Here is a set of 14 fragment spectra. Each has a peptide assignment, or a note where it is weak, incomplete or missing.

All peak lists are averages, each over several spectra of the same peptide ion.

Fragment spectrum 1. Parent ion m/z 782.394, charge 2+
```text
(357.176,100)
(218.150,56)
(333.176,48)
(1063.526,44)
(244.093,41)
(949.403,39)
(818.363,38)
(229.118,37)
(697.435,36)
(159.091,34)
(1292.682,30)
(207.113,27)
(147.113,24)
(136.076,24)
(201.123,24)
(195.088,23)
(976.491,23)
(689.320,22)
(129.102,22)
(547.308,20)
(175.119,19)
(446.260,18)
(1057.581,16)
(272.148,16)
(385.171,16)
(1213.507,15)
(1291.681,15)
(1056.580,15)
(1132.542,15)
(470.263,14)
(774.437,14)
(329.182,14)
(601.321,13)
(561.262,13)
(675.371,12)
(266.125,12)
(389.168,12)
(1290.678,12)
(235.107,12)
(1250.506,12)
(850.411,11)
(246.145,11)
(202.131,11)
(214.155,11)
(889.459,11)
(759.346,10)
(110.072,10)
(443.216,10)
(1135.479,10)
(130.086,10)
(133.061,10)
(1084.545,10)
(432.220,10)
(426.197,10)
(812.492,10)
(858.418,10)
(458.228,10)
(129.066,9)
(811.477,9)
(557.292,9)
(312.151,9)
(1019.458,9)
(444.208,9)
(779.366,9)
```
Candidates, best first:
1. GHATLGGPNTTYVF(+0.98)K: 90%
Modified residues: deamidation on F14
Elemental formula: C71H106N18O22
Peaks accounted for: 110.072 is H immonium, 129.102 is y1-18, 130.086 is y1-17, 136.076 is Y immonium, 147.113 is y1, 195.088 is b2, 266.125 is b3, 557.292 is y4

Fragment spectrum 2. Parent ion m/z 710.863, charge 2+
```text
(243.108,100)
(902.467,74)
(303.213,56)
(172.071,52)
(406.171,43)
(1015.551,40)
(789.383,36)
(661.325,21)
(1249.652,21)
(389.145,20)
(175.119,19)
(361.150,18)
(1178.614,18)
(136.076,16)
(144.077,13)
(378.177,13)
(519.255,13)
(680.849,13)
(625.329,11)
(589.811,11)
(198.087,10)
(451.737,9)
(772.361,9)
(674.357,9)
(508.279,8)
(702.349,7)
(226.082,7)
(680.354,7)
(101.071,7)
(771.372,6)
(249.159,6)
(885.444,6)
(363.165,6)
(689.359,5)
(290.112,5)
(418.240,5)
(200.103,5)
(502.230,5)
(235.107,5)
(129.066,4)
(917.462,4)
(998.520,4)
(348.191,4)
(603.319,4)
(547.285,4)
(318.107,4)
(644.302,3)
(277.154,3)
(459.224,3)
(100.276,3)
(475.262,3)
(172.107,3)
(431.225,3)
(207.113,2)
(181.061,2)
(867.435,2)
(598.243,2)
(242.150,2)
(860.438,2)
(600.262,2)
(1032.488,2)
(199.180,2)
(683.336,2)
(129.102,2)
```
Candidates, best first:
1. (+43.01)-QAYILQNEDKR: 99%
Modified residues: carbamylation on the N-terminus
Elemental formula: C60H97N19O21
Peaks accounted for: 101.071 is Q immonium, 136.076 is Y immonium, 144.077 is a1, 172.071 is b1, 175.119 is y1, 207.113 is int. AY-28, 226.082 is b2-17, 235.107 is int. AY, 242.150 is int. LQ, 243.108 is b2, 249.159 is int. YI-28, 277.154 is int. YI, 303.213 is y2, 348.191 is int. AYI, 378.177 is a3, 389.145 is b3-17, 406.171 is b3, 418.240 is y3, 451.737 is y7^2+, 502.230 is b4-17, 508.279 is y8^2+, 519.255 is b4, 547.285 is y4, 589.811 is y9^2+, 625.329 is y10^2+, 644.302 is y5-17, 661.325 is y5, 702.349 is precursor-17^2+, 771.372 is y6-18, 772.361 is y6-17, 789.383 is y6, 885.444 is y7-17, 902.467 is y7, 998.520 is y8-17, 1015.551 is y8, 1178.614 is y9, 1249.652 is y10

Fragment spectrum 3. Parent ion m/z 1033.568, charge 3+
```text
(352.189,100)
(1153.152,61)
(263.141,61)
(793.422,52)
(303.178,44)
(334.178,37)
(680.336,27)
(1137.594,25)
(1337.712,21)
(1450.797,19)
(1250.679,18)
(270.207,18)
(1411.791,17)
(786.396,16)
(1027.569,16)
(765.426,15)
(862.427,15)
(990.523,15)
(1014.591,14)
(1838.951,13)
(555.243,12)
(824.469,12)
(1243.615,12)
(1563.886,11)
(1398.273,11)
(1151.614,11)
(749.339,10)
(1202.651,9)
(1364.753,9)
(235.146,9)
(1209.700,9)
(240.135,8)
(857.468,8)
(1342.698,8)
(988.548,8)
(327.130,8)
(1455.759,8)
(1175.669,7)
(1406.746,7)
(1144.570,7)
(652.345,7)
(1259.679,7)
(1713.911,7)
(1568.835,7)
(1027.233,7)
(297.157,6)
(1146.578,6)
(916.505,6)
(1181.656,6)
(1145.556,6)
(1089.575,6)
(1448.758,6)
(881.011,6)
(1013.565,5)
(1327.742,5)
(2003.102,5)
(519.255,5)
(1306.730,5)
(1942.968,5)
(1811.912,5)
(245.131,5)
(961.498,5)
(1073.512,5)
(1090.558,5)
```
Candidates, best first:
1. (+58.01)-GTVIDHIPAQIGFKLLSLFKLTETDQR: 99%
Modified residues: carboxymethylation on the N-terminus
Elemental formula: C141H228N36O42
Peaks accounted for: 297.157 is int. PAQ, 303.178 is y2, 519.255 is y4, 749.339 is y6, 862.427 is y7, 916.505 is b17-17^2+, 990.523 is y8, 1027.569 is precursor-18^3+, 1090.558 is b10, 1137.594 is y9, 1153.152 is y20^2+, 1209.700 is y21^2+, 1250.679 is y10, 1337.712 is y11, 1450.797 is y12, 1563.886 is y13

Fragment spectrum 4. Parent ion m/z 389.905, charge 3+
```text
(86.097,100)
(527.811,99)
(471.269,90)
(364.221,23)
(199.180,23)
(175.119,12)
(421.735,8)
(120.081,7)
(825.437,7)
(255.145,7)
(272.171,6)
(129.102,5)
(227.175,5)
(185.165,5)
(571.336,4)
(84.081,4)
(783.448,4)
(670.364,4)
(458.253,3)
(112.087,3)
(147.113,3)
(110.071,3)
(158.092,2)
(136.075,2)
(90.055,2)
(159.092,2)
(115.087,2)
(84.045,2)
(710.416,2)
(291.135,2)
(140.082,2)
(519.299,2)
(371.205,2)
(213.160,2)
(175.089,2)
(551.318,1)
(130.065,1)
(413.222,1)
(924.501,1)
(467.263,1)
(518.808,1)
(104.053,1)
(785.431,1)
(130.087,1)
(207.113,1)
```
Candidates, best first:
1. ILVDRLWPR: 99%
Modified residues: none
Elemental formula: C55H90N16O12
Peaks accounted for: 86.097 is L/I immonium, 112.087 is R-17 immonium, 158.092 is y1-17, 159.092 is W immonium, 175.119 is y1, 185.165 is int. LV-28, 199.180 is a2, 213.160 is int. LV, 227.175 is b2, 255.145 is y2-17, 272.171 is y2, 364.221 is y5^2+, 371.205 is int. VDR, 413.222 is y6-17^2+, 421.735 is y6^2+, 458.253 is y3, 471.269 is y7^2+, 518.808 is y8-18^2+, 519.299 is y8-17^2+, 527.811 is y8^2+, 571.336 is y4, 710.416 is y5-17, 825.437 is y6-17, 924.501 is y7-17

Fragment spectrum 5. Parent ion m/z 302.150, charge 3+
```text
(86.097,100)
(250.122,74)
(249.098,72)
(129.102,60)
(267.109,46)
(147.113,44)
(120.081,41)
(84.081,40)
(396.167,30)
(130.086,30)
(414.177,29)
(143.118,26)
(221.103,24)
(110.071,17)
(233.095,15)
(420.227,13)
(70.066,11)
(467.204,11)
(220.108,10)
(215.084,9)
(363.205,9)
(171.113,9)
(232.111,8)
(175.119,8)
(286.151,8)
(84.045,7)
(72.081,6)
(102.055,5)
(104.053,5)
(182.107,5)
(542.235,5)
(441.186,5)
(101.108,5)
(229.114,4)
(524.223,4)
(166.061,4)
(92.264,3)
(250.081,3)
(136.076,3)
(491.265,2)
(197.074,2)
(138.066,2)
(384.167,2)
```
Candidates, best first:
1. EHFAGLCK: 99%
Modified residues: none
Elemental formula: C40H61N11O11S
Peaks accounted for: 84.045 is E-18 immonium, 84.081 is K-17 immonium, 86.097 is L/I immonium, 101.108 is K immonium, 102.055 is a1, 110.071 is H immonium, 120.081 is F immonium, 129.102 is y1-18, 130.086 is y1-17, 143.118 is int. GL-28, 147.113 is y1, 171.113 is int. GL, 182.107 is y3^2+, 232.111 is y2-18, 233.095 is y2-17, 249.098 is b2-18, 250.122 is y2, 267.109 is b2, 363.205 is y3, 396.167 is b3-18, 414.177 is b3, 420.227 is y4, 467.204 is b4-18, 491.265 is y5, 524.223 is b5-18, 542.235 is b5

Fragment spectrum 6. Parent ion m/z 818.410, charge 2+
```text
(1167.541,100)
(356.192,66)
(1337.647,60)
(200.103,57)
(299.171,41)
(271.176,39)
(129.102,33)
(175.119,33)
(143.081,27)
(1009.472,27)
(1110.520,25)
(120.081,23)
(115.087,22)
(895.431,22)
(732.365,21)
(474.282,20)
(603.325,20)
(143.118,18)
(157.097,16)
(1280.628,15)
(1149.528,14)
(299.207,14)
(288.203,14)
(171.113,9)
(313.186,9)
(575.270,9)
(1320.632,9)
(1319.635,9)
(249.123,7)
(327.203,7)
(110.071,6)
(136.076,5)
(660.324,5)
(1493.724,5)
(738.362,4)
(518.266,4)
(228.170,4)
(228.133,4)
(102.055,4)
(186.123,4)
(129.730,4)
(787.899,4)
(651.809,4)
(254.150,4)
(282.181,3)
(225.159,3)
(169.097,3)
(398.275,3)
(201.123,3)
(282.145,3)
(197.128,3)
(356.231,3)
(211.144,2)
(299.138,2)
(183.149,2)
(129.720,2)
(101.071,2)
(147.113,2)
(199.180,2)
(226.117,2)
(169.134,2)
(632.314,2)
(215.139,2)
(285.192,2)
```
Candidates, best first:
1. (+43.01)-VGVGLGTNYEEWLR: 99%
Modified residues: carbamylation on the N-terminus
Elemental formula: C73H110N20O23
Peaks accounted for: 102.055 is E immonium, 115.087 is a1, 129.102 is int. GV-28, 136.076 is Y immonium, 143.081 is b1, 143.118 is int. GL-28, 157.097 is int. GV, 171.113 is int. GL, 175.119 is y1, 200.103 is b2, 228.133 is int. GLG, 271.176 is a3, 288.203 is y2, 299.171 is b3, 327.203 is int. GVGL, 356.192 is b4, 474.282 is y3, 575.270 is y9-18^2+, 603.325 is y4, 660.324 is y11-18^2+, 732.365 is y5, 738.362 is y13-18^2+, 895.431 is y6, 1009.472 is y7, 1110.520 is y8, 1149.528 is y9-18, 1167.541 is y9, 1280.628 is y10, 1319.635 is y11-18, 1320.632 is y11-17, 1337.647 is y11, 1493.724 is y13

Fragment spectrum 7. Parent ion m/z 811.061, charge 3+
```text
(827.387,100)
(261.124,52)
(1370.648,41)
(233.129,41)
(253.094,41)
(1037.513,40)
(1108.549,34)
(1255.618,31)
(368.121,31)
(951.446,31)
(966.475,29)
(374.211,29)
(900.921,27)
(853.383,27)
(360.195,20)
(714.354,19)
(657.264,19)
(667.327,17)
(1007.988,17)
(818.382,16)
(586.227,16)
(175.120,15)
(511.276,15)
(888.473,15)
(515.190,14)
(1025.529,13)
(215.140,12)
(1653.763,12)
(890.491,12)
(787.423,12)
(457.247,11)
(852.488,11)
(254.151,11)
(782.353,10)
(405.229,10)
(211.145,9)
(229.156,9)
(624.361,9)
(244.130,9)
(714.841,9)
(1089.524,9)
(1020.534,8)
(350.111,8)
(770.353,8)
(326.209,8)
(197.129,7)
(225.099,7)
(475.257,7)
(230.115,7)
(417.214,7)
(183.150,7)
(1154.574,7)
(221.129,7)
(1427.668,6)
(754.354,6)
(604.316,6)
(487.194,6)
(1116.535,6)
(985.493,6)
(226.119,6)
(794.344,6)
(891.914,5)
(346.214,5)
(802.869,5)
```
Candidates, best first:
1. (+43.01)-LPYITFPEGSEEHTYLHAQR: 99%
Modified residues: carbamylation on the N-terminus
Elemental formula: C110H159N29O34
Peaks accounted for: 175.120 is y1, 197.129 is int. IT-18, 215.140 is int. IT, 233.129 is int. PY-28, 254.151 is b2, 261.124 is int. PY, 374.211 is y3, 417.214 is b3, 475.257 is int. PYIT, 511.276 is y4, 624.361 is y5, 770.353 is y13-17^2+, 787.423 is y6, 818.382 is y14-18^2+, 827.387 is y14^2+, 888.473 is y7, 891.914 is y15-18^2+, 900.921 is y15^2+, 951.446 is y16^2+, 1007.988 is y17^2+, 1025.529 is y8, 1089.524 is y18^2+, 1154.574 is y9, 1370.648 is y11, 1427.668 is y12, 1653.763 is y14

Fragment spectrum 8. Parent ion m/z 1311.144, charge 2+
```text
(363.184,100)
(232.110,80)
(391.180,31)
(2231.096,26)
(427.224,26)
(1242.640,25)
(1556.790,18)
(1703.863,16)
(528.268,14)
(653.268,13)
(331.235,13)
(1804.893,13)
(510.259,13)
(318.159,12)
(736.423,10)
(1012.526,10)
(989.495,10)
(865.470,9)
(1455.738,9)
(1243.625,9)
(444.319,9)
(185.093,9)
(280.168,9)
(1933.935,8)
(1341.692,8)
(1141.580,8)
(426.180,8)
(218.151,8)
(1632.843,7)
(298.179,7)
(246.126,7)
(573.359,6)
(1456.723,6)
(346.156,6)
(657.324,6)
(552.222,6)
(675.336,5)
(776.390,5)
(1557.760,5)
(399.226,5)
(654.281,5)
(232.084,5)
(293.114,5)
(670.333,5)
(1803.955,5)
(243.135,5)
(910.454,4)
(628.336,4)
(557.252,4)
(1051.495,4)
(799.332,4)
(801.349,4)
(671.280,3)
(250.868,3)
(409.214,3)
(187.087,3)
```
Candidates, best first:
1. (+57.02)-FWPSLETFTNVTEFEYEILAK: 99%
Modified residues: carbamidomethylation on the N-terminus
Elemental formula: C125H177N25O37
Peaks accounted for: 185.093 is int. PS, 218.151 is y2, 243.135 is int. LE, 280.168 is int. PSL-18, 293.114 is int. EY, 298.179 is int. PSL, 331.235 is y3, 363.184 is a2, 391.180 is b2, 427.224 is int. PSLE, 444.319 is y4, 528.268 is int. PSLET, 557.252 is b4-18, 573.359 is y5, 670.333 is b5-18, 675.336 is int. PSLETF, 736.423 is y6, 865.470 is y7, 1012.526 is y8, 1141.580 is y9, 1242.640 is y10, 1243.625 is y10 M+1, 1341.692 is y11, 1455.738 is y12, 1456.723 is y12 M+1, 1556.790 is y13, 1703.863 is y14, 1804.893 is y15, 1933.935 is y16, 2231.096 is y19

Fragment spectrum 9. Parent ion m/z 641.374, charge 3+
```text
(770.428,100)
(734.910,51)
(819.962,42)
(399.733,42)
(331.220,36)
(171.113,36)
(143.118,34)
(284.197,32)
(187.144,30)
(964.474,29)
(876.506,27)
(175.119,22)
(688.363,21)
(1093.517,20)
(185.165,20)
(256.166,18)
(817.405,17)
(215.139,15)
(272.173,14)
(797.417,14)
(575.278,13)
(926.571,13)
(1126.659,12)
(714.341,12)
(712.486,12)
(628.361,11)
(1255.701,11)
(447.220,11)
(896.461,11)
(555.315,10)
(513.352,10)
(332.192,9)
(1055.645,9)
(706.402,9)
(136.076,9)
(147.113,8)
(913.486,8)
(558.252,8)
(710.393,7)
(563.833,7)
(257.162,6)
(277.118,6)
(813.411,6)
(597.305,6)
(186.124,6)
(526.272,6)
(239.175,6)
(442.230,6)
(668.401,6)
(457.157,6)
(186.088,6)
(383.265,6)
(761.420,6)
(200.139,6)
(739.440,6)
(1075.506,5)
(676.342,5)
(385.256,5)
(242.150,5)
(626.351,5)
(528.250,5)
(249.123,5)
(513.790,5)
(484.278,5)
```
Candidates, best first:
1. AVLVAGGVEAEKLD(+57.02)KLPR: 45%
2. AVLVAGGVEAEK(+57.02)LDKLPR: 45%
Peaks accounted for, taking the likeliest candidate: 143.118 is a2, 171.113 is b2, 175.119 is y1, 186.088 is int. AGG, 272.173 is y2, 284.197 is b3, 383.265 is b4, 385.256 is y3, 513.352 is y4, 555.315 is y9-17^2+, 563.833 is y9^2+, 706.402 is y12^2+, 734.910 is y13^2+, 761.420 is y14-18^2+, 770.428 is y14^2+, 819.962 is y15^2+, 876.506 is y16^2+, 926.571 is y7, 1126.659 is y9, 1255.701 is y10

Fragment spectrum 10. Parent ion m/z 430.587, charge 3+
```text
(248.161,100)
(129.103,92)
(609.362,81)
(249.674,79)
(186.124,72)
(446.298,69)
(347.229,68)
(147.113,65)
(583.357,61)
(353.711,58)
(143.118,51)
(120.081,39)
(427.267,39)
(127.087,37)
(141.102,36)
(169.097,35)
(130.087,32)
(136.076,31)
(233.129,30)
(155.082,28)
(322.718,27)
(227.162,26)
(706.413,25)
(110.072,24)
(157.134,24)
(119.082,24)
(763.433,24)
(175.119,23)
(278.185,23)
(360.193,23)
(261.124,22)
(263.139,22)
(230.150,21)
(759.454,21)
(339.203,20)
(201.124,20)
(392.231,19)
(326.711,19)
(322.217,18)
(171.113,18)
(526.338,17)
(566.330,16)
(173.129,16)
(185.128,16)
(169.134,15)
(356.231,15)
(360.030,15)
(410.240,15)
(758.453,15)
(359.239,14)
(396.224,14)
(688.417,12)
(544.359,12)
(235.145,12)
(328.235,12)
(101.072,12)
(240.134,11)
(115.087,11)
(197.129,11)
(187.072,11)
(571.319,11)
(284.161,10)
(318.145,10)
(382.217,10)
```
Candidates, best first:
1. GLK(+58.01)AVGPYVVTK: 99%
Modified residues: carboxymethylation on K3
Elemental formula: C60H100N14O17
Peaks accounted for: 129.103 is y1-18, 130.087 is y1-17, 136.076 is Y immonium, 143.118 is a2, 147.113 is y1, 171.113 is b2, 230.150 is y2-18, 248.161 is y2, 284.161 is b6-17^2+, 318.145 is int. GPY, 339.203 is b3-18, 347.229 is y3, 353.711 is y6^2+, 360.193 is int. PYV, 382.217 is y7^2+, 410.240 is b4-18, 446.298 is y4, 566.330 is b6-18, 609.362 is y5, 706.413 is y6, 763.433 is y7

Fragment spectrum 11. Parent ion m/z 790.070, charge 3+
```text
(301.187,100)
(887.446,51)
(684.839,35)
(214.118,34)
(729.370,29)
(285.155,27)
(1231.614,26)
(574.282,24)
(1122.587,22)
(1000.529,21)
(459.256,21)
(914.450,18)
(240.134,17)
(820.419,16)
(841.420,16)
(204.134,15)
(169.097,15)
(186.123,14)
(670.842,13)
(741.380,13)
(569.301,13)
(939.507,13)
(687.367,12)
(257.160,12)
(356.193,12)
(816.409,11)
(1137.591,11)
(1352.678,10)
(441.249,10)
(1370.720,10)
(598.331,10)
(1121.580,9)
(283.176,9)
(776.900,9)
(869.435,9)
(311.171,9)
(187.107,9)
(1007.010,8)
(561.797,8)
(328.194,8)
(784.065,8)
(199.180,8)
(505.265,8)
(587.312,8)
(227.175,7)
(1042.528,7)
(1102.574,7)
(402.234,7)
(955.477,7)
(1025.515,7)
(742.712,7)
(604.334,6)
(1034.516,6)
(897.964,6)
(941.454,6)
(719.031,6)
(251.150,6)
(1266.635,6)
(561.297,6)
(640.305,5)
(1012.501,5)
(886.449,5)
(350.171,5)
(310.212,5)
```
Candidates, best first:
1. AAAAAK(+58.01)GMPLYEHIAELNGTPGK: 90%
Modified residues: carboxymethylation on K6
Elemental formula: C104H166N28O33S
Peaks accounted for: 186.123 is a3, 187.107 is y2-17, 204.134 is y2, 214.118 is b3, 257.160 is a4, 283.176 is y3-18, 285.155 is b4, 301.187 is y3, 328.194 is a5, 356.193 is b5, 402.234 is y4, 441.249 is y5-18, 459.256 is y5, 640.305 is int. PLYEH, 719.031 is y20^3+, 742.712 is y21^3+, 784.065 is precursor-18^3+, 869.435 is y9-17, 955.477 is b18^2+, 1007.010 is y18^2+, 1025.515 is b20-18^2+, 1034.516 is b20^2+, 1042.528 is y19^2+

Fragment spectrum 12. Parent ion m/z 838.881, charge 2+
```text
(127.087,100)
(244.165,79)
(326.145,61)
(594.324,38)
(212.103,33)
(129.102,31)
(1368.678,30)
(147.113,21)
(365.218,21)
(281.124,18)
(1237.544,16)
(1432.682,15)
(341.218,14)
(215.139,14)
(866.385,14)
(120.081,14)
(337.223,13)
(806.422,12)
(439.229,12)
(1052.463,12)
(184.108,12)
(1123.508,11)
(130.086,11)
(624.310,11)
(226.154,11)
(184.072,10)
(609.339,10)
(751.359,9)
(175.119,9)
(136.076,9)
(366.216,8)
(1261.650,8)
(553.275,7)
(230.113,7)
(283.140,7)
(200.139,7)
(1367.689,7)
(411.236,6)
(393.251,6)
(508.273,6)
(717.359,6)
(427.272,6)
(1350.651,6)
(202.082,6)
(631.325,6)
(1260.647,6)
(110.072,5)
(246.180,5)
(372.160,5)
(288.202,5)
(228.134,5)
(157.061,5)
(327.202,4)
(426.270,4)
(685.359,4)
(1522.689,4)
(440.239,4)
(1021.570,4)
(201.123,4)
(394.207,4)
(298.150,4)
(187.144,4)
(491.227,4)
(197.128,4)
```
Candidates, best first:
1. (+58.01)-PGNINAWDNEDFVK: 99%
Modified residues: carboxymethylation on the N-terminus
Elemental formula: C74H105N19O26
Peaks accounted for: 120.081 is F immonium, 129.102 is y1-18, 130.086 is y1-17, 147.113 is y1, 246.180 is y2, 393.251 is y3, 508.273 is y4, 751.359 is y6, 866.385 is y7, 1052.463 is y8, 1123.508 is y9, 1237.544 is y10

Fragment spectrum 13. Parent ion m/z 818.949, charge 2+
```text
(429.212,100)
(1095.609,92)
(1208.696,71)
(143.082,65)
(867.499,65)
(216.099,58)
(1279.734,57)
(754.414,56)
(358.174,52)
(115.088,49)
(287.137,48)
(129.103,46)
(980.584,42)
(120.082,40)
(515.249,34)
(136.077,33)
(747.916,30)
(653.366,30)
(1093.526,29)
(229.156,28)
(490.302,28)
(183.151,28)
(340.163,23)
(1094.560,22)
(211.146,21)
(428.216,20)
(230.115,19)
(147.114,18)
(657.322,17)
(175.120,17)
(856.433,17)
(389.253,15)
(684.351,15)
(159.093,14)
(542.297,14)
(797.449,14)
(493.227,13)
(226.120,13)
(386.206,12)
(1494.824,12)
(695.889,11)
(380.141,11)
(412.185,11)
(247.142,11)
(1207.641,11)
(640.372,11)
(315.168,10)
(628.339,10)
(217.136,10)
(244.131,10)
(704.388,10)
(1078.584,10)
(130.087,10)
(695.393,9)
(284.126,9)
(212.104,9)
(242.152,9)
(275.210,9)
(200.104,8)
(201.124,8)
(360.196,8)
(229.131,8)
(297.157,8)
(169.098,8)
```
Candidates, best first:
1. (+43.01)-VSQALDILTYTNKK: 99%
Modified residues: carbamylation on the N-terminus
Elemental formula: C72H121N19O24
Peaks accounted for: 115.088 is a1, 129.103 is y1-18, 130.087 is y1-17, 136.077 is Y immonium, 143.082 is b1, 147.114 is y1, 200.104 is int. QA, 212.104 is b2-18, 216.099 is int. SQ, 230.115 is b2, 275.210 is y2, 287.137 is int. SQA, 340.163 is b3-18, 358.174 is b3, 389.253 is y3, 412.185 is b4-17, 428.216 is int. QALD, 429.212 is b4, 490.302 is y4, 542.297 is b5, 640.372 is y11^2+, 653.366 is y5, 657.322 is b6, 695.393 is y12-18^2+, 695.889 is y12-17^2+, 747.916 is y13^2+, 754.414 is y6, 867.499 is y7, 980.584 is y8, 1078.584 is y9-17, 1095.609 is y9, 1208.696 is y10, 1279.734 is y11, 1494.824 is y13

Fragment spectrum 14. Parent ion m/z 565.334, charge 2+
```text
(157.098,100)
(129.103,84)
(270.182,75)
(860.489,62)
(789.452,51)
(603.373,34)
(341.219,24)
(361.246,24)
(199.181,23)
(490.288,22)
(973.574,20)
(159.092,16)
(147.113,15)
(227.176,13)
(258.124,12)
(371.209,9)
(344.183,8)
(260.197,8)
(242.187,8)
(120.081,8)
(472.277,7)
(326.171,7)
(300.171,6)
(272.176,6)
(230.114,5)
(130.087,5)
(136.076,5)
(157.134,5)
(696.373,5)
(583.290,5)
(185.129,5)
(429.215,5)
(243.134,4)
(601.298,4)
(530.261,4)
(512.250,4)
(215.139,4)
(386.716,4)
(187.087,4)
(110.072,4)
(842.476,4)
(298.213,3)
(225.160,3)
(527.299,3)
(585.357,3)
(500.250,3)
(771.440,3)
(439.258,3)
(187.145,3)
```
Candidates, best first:
1. (+43.01)-LLAWLETLK: 99%
Modified residues: carbamylation on the N-terminus
Elemental formula: C54H88N12O14
Peaks accounted for: 129.103 is a1, 130.087 is y1-17, 147.113 is y1, 157.098 is b1, 157.134 is int. LA-28, 159.092 is W immonium, 185.129 is int. LA, 187.145 is int. TL-28, 215.139 is int. TL, 242.187 is a2, 243.134 is int. LE, 258.124 is int. AW, 260.197 is y2, 270.182 is b2, 272.176 is int. WL-28, 300.171 is int. WL, 326.171 is int. LET-18, 341.219 is b3, 344.183 is int. LET, 361.246 is y3, 371.209 is int. LAW, 386.716 is y6-17^2+, 429.215 is int. WLE, 472.277 is y4-18, 490.288 is y4, 500.250 is int. AWLE, 527.299 is b4, 530.261 is int. WLET, 585.357 is y5-18, 603.373 is y5, 771.440 is y6-18, 789.452 is y6, 842.476 is y7-18, 860.489 is y7, 973.574 is y8

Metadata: The sample under study is from Escherichia coli. Fragmentation | HCD.